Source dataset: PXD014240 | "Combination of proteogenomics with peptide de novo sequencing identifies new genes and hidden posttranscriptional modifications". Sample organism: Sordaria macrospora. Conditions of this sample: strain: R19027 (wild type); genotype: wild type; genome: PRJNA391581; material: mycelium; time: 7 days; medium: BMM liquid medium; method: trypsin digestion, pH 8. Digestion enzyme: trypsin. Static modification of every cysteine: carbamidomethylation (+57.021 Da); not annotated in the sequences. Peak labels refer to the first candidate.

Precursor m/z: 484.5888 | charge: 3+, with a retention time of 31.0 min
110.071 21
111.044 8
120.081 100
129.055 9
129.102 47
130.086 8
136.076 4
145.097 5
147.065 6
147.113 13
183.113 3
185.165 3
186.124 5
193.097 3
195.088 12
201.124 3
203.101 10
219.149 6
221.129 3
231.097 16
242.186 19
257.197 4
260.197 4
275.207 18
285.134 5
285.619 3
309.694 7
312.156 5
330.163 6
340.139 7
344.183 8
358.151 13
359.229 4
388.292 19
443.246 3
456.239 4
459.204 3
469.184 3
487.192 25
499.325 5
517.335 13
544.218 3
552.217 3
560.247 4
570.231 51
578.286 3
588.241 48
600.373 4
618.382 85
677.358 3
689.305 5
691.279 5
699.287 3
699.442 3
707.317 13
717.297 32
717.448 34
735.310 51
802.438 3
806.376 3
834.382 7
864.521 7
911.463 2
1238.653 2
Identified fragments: imm(H) at 110.071, imm(F) at 120.081, y1-H2O at 129.102, y1-NH3 at 130.086, imm(Y) at 136.076, y1 at 147.113, internal VT-H2O at 183.113, b2 at 195.088, internal VT at 201.124, internal ET-CO at 203.101, internal ET at 231.097, internal LK at 242.186, y2-H2O at 257.197, y2 at 275.207, b5-H2O(2+) at 285.619, y5(2+) at 309.694, internal VTE-H2O at 312.156, internal VTE at 330.163, b3-H2O at 340.139, internal TEL at 344.183, b3 at 358.151, y6(2+) at 359.229, y3 at 388.292, b4-H2O at 469.184, b4 at 487.192, y4-H2O at 499.325, y4 at 517.335, a5 at 560.247, b5-H2O at 570.231, b5 at 588.241, y5-H2O at 600.373, y5 at 618.382, y6-H2O at 699.442, a6 at 707.317, b6-H2O at 717.297, y6 at 717.448, b6 at 735.310, b7 at 834.382, y7 at 864.521
Suggested sequence: HGYETFVTELKK [firm]
Modified residues: none | Precursor mass error: -0.7 ppm | Share of listed intensity explained: 88% | Bonds covered: 10 of 11 | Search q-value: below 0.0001 | From protein: Anthranilate synthase (SMACR_08688, A0A8S8ZG58) | Protein positions: 243-254 | Species: Sordaria macrospora | Neutral mass: 1450.745 Da